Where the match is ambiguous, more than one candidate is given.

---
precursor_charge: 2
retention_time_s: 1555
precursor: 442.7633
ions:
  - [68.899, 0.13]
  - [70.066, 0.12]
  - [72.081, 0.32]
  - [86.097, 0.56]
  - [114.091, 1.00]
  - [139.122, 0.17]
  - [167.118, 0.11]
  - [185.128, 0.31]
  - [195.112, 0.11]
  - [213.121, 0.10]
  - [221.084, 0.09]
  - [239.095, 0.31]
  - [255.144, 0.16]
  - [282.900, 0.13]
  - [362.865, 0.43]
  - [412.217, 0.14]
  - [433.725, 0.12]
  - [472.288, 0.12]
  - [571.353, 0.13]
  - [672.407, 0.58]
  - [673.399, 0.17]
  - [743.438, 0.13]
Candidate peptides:
1. LAEVLSPR (prob. 90%)
Modifications: none
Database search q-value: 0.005
Fragment assignments: 70.066 [Imm-P]; 72.081 [Imm-V]; 86.097 [Imm-L/I]; 167.118 [b2-H2O]; 185.128 [b2]; 255.144 [y2-NH3]; 472.288 [y4]; 571.353 [y5]

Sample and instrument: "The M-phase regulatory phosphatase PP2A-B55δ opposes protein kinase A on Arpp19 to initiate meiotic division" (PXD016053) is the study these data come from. Derived from Xenopus laevis. Peptides were generated by digestion with trypsin. Instrument: Q Exactive Plus.